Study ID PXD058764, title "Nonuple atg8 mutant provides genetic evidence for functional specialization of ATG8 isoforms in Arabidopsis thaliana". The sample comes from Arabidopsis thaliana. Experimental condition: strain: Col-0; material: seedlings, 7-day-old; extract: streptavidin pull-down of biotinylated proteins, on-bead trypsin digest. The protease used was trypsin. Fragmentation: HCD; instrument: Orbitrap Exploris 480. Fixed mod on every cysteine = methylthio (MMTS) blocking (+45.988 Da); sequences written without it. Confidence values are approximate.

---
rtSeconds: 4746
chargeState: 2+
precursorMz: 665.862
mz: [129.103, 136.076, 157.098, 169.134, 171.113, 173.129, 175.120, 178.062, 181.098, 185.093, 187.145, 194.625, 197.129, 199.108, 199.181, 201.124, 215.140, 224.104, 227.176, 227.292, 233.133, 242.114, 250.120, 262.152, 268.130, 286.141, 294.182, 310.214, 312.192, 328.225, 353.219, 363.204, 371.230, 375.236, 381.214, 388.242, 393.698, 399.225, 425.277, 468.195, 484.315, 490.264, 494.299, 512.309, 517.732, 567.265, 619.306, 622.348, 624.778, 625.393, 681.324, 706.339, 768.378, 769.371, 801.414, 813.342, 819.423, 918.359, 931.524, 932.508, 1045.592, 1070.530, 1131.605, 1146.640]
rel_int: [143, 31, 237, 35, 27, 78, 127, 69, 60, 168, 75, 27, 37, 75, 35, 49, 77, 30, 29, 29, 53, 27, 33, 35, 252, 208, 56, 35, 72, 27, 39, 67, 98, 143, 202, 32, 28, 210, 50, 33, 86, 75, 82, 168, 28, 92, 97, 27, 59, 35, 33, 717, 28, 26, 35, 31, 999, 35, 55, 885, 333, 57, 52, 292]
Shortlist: {"SPTLLISEDLSR": "99%"}
Modifications: none | Formula: C57H99N15O21 | Calculated monoisotopic mass: 1329.7140 Da | Share of listed intensity explained: 84% | Bonds covered: 11 of 11 | Neutral mass: 1329.709 Da | Order not shown by the fragments: none
Peaks accounted for: 175.120 y1+, 262.152 y2+, 375.236 y3+, 490.264 y4+, 619.306 y5+, 706.339 y6+, 819.423 y7+, 932.508 y8+, 1045.592 y9+, 1146.640 y10+, 622.348 y11++, 185.093 b2+, 286.141 b3+, 399.225 b4+, 512.309 b5+, 625.393 b6+, 801.414 y7-H2O+, 268.130 b3-H2O+, 381.214 b4-H2O+, 494.299 b5-H2O+, 157.098 a2+, 371.230 a4+, 484.315 a5+, 171.113 internal-PT-CO, 173.129 internal-IS-CO, 181.098 internal-PT-H2O, 187.145 internal-TL-CO, 197.129 internal-TL-H2O, 199.108 internal-PT, 199.181 internal-LL-CO, 201.124 internal-IS, 215.140 internal-TL, 227.176 internal-LL, 294.182 internal-PTL-H2O, 310.214 internal-TLL-H2O, 312.192 internal-PTL, 328.225 internal-TLL, 425.277 internal-PTLL